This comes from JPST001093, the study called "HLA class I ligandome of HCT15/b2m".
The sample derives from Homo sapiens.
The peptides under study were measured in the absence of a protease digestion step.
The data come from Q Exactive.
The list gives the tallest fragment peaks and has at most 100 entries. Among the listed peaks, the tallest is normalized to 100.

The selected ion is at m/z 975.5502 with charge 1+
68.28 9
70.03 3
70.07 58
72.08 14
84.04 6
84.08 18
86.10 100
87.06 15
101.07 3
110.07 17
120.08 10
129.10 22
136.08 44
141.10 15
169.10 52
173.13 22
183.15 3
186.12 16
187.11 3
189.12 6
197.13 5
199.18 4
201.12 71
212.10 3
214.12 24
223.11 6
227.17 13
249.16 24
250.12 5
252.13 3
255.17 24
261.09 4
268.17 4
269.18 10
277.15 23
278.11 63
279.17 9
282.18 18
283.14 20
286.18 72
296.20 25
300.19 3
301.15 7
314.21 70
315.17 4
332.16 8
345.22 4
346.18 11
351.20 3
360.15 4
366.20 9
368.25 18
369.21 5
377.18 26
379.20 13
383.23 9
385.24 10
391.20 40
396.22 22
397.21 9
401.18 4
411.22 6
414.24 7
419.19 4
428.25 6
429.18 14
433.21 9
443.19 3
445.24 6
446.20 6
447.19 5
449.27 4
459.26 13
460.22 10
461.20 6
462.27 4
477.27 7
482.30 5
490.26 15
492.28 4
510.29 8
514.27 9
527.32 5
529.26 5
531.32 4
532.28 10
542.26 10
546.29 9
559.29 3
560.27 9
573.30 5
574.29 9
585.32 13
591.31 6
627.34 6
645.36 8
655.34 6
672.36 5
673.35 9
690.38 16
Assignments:
ion	m/z
imm L/I	86.10
y3	286.18
imm P	70.07
imm Y	136.08
b3	391.20
a2	249.16
b2	277.15
internal ISV-H2O	282.18
b6	690.38
imm N	87.06
imm V	72.08
y4	385.24
b5-NH3	574.29
b6-NH3	673.35
internal NISV	414.24
b5	591.31
y2	189.12
b5-H2O	573.30
y3-H2O	268.17
internal NIS	315.17
internal ISV	300.19
First choice: LYNISVPGL
Reliability: fairly confident
Could also be: n/a
Chemical formula: C46H74N10O13 | Calculated mass: 974.5437 Da | Mass error: -0.8 ppm | Backbone bonds with an ion: 5 of 8 | Source protein: Serine/threonine-protein kinase LATS1 (LATS1, O95835) | Protein's organism: Homo sapiens | Measured neutral mass: 974.543 Da | Residues whose order the peaks leave open: L1-Y2, I4-S5, G8-L9